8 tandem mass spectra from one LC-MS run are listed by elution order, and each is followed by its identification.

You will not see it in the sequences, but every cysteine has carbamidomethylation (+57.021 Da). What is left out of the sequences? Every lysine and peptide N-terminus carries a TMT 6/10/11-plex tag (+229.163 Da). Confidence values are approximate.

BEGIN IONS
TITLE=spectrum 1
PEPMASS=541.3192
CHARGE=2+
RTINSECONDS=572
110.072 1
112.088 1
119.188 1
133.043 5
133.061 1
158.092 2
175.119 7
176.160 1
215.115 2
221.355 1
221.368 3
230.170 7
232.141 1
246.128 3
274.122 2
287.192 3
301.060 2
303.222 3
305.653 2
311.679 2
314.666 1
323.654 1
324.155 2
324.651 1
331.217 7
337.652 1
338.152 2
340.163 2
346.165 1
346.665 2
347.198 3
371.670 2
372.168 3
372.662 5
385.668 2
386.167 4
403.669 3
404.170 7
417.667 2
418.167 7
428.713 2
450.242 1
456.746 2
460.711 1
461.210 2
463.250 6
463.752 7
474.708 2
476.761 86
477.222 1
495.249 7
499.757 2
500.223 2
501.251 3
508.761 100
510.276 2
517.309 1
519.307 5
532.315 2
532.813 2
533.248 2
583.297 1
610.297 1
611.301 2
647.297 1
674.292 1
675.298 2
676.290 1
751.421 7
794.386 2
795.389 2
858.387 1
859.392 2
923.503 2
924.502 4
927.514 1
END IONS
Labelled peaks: y1 +R 175.12, y5 517.31, y7 +PH 751.42, b1 +T 331.22, b4(2+) +PHG 311.68, b5(2+) +A 347.20, y1-NH3 158.09, a1 303.22, p-H2O(2+) 532.32, Imm-H 110.07, Imm-R-NH3 112.09, intact tag 230.17, p-H2O(2+)+i 532.81
Leading candidate: TPHGALTR
Est. probability: 0.90
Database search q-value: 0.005
Neutral mass: 1080.624 Da
Residues whose order the peaks leave open: P2-H3, L6-T7

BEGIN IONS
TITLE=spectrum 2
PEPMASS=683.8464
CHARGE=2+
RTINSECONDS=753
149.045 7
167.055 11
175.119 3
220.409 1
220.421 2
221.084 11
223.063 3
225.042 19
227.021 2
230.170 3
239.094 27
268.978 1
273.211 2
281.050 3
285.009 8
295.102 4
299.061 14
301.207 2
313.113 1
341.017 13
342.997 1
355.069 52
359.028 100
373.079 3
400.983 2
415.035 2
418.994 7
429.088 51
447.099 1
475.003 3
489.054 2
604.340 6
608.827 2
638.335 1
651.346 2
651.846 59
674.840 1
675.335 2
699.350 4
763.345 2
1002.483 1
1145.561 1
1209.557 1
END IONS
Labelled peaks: y1 +R 175.12, y5 604.34, b1 +A 301.21, b5 763.35, y9-CH4SO 1002.48, b5-CH4SO 699.35, a1 273.21, p-CH4SO(2+) 651.85, p-H2O(2+) 674.84, p-NH3(2+) 675.34, intact tag 230.17
Leading candidate: AM(ox)AEDLQSTR
Est. probability: 0.90
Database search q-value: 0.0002
Neutral mass: 1365.678 Da
Residues whose order the peaks leave open: M2-D5, L6-T9

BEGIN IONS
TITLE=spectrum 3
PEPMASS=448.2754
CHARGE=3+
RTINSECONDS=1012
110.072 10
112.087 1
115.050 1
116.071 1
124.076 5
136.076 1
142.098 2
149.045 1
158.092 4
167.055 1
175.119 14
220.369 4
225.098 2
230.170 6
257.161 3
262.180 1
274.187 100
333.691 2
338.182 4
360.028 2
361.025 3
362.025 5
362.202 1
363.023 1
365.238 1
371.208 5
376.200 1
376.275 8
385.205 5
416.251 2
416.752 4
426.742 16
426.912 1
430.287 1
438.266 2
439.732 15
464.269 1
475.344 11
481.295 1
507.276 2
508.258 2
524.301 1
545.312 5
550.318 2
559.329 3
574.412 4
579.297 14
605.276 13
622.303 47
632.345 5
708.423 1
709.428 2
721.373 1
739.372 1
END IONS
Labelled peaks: y1 +K 376.28, y2 +V 475.34, y3 +V 574.41, b2 +TV 430.29, b3 +D 545.31, b4 +S 632.35, b5(2+) +H 385.21, b5-H2O(2+) 376.20, Imm-H 110.07, intact tag 230.17
Leading candidate: TVDSHVVK
Est. probability: 0.90
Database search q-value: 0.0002
Source protein: DNA-binding response regulator (DQK91_09430, A0A6P1ZGI1)
Neutral mass: 1341.804 Da
Residues whose order the peaks leave open: T1-V2

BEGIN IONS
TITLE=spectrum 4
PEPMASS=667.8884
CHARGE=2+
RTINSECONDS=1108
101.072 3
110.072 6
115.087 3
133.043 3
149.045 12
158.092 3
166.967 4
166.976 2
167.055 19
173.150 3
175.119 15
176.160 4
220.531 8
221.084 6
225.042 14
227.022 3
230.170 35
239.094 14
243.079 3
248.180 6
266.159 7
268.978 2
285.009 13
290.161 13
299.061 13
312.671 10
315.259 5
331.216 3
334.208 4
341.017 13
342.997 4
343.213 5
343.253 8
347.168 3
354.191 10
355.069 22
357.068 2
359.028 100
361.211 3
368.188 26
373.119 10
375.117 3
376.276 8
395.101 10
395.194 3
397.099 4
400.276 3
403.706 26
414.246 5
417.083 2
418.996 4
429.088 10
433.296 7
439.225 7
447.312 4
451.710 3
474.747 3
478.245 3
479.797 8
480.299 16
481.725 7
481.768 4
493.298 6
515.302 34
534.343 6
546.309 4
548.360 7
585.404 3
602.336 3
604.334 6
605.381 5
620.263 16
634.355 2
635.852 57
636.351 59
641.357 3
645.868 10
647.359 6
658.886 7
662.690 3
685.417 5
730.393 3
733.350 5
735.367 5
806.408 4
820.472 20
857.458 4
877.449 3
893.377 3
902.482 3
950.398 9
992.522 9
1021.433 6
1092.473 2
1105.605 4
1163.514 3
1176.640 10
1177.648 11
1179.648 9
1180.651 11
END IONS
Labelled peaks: y1 +K 376.28, y2 +G 433.30, y3 +T 534.34, y4 +A 605.38, y6 +SQ 820.47, y8 +GD 992.52, b1 +L 343.25, b2 +G 400.28, b3 +D 515.30, b4 +S 602.34, b5 +Q 730.39, b7 +AT 902.48, a1 315.26, p-H2O(2+) 658.89, Imm-Q 101.07, intact tag 230.17
Leading candidate: LGDSQATGK
Est. probability: 0.90
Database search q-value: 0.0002
Neutral mass: 1333.762 Da
Residues whose order the peaks leave open: none

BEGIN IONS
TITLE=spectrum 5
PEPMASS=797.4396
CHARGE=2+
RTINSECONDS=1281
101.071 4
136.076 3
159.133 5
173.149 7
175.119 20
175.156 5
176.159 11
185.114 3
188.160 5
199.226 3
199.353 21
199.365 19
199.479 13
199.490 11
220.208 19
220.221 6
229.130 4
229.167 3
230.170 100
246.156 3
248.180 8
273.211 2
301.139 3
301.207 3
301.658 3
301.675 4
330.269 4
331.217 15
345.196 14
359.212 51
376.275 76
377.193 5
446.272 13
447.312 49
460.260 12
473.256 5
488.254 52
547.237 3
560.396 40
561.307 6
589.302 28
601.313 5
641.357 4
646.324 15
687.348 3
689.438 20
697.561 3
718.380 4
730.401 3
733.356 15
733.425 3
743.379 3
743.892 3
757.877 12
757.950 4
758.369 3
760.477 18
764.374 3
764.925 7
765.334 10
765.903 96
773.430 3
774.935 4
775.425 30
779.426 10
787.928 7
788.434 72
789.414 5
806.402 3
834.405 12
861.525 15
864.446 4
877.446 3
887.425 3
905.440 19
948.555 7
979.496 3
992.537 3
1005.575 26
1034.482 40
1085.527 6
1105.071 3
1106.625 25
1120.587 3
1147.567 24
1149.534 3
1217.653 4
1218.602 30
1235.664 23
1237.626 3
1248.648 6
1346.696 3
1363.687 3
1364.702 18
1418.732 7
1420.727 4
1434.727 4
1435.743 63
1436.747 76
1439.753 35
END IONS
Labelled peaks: y1 +K 376.28, y2 +A 447.31, y3 +L 560.40, y4 +E 689.44, y5 +A 760.48, y6 +T 861.53, y7 +S 948.56, y8 +G 1005.58, y9 +T 1106.63, y10 +E 1235.66, b1 +E 359.21, b2 +E 488.25, b3 +T 589.30, b4 +G 646.32, b5 +S 733.36, b6 +T 834.41, b7 +A 905.44, b8 +E 1034.48, b9 +L 1147.57, b10 +A 1218.60, y10-H2O 1217.65, b7-H2O 887.43, a1 331.22, a2 460.26, a3 561.31, a7 877.45, p-H2O(2+) 788.43, intact tag 230.17
Leading candidate: EETGSTAELAK
Est. probability: 0.99
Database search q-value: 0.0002
Source protein: Cobyrinate a,c-diamide synthase (cbiA, A0ABX6NFC0)
Neutral mass: 1592.865 Da
Residues whose order the peaks leave open: none

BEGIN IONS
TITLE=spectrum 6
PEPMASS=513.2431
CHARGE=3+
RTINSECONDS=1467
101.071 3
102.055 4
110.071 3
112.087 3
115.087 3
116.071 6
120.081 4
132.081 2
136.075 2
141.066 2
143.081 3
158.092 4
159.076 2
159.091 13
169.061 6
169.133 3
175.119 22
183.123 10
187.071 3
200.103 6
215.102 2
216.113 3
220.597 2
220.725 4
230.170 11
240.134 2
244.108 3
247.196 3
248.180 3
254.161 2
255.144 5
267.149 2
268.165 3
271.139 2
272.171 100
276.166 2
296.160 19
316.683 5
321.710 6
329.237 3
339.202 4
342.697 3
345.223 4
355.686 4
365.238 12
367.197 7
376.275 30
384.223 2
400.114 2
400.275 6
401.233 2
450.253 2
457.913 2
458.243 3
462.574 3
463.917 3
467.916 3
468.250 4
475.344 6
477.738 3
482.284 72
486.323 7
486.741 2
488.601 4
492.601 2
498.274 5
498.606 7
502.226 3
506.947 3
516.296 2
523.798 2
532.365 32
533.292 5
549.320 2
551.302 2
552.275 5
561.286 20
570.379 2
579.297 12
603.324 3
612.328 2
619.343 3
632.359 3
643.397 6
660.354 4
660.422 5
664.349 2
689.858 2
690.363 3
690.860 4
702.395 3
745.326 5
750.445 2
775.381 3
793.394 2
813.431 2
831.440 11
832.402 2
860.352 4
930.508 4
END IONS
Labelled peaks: y1 +R 175.12, y2 +P 272.17, y4 +DD 502.23, y6 +GW 745.33, y7 +D 860.35, b3 +EGY 579.30, b5 +VD 793.39, y1-NH3 158.09, y2-H2O 254.16, y2-NH3 255.14, b3-H2O 561.29, b4-H2O 660.35, b5-H2O 775.38, b6-H2O 832.40, a3 551.30, Imm-E 102.06, Imm-R-NH3 112.09, Imm-Y 136.08, Imm-W 159.09, intact tag 230.17
Leading candidate: EGYVDGWDDPR
Est. probability: 0.99
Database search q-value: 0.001
Source protein: Glutamine--tRNA ligase (glnS, A0ABX6NML9)
Neutral mass: 1536.707 Da
Residues whose order the peaks leave open: E1-Y3, G6-W7

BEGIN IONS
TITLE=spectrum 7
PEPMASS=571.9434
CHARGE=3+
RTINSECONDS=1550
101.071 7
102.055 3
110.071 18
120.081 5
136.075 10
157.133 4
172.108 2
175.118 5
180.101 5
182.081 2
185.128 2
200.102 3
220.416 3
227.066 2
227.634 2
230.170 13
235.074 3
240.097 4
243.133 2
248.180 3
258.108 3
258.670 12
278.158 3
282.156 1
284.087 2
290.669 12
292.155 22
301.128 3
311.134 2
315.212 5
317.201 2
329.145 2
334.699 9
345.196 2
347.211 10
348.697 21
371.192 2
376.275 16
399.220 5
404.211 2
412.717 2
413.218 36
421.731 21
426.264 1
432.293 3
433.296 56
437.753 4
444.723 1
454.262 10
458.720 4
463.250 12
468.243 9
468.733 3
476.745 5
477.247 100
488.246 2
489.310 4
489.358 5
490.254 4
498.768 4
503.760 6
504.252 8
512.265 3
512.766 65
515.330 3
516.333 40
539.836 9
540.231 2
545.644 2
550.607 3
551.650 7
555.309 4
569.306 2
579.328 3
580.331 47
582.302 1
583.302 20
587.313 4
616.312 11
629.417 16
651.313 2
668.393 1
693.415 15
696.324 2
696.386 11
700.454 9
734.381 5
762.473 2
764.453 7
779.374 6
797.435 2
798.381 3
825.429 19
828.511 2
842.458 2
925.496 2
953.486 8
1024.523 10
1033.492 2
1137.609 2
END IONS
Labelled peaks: y1 +R 175.12, y5 651.31, y6 +F 798.38, b1 +D 345.20, b4 +GVD 616.31, b5 +Y 779.37, b6(2+) +H 458.72, y4-CH4SO 488.25, y5-CH4SO 587.31, y6-CH4SO 734.38, a1 317.20, p-CH4SO(3+) 550.61, Imm-E 102.06, Imm-H 110.07, Imm-F 120.08, Imm-Y 136.08, intact tag 230.17
Leading candidate: DGVDYHFVTM(ox)ER
Est. probability: 0.90
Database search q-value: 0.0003
Source protein: Guanylate kinase (gmk, A0A6P1ZA89)
Neutral mass: 1712.808 Da
Residues whose order the peaks leave open: G2-D4, V8-E11

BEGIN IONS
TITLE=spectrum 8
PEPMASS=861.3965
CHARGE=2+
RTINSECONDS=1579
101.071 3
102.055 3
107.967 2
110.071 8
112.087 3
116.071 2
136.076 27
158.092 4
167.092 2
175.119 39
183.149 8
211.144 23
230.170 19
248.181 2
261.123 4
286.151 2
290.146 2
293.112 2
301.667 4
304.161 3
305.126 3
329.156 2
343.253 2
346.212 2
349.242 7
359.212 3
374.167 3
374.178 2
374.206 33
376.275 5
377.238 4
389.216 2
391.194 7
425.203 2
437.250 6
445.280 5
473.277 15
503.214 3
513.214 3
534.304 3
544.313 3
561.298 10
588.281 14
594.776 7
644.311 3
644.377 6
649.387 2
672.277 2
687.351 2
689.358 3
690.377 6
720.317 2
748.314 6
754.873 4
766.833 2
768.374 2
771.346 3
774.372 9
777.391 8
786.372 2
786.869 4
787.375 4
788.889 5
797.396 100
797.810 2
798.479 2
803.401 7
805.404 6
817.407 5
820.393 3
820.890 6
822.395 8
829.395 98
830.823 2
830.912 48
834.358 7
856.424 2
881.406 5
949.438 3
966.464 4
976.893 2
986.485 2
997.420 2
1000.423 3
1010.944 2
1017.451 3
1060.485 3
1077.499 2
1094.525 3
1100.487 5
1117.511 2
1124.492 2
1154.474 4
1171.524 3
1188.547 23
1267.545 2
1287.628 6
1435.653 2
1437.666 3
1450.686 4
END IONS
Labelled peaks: y1 +R 175.12, b1 +F 377.24, b6 881.41, b8 +NE 1124.49, y1-NH3 158.09, y2-NH3 305.13, y4-CH4SO 534.30, y6-CH4SO 777.39, y8-CH4SO 949.44, y9-CH4SO 1077.50, b6-CH4SO 817.41, b8-CH4SO 1060.49, a1 349.24, p-CH4SO(2+) 829.40, Imm-Q 101.07, Imm-E 102.06, Imm-R-NH3 112.09, Imm-Y 136.08, intact tag 230.17
Leading candidate: FGM(ox)QGDNEYLM(ox)R
Est. probability: 0.90
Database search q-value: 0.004
Source protein: Protein-export membrane protein SecF (secF, A0A6P1ZKZ6)
Neutral mass: 1720.778 Da
Residues whose order the peaks leave open: G2-D6, N7-E8, Y9-M11

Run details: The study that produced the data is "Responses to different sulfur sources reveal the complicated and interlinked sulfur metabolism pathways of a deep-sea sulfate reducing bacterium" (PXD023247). Sampled organism(s): Oceanidesulfovibrio marinus. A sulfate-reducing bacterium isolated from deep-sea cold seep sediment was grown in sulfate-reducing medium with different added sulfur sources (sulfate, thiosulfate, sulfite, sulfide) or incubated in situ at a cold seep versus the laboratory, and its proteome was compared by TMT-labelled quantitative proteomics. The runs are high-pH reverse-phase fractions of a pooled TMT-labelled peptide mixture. Recorded for this sample: run type: fraction series; strain: CS1; material: cells. Proteolysis: trypsin. Setup: Q Exactive Plus, HCD.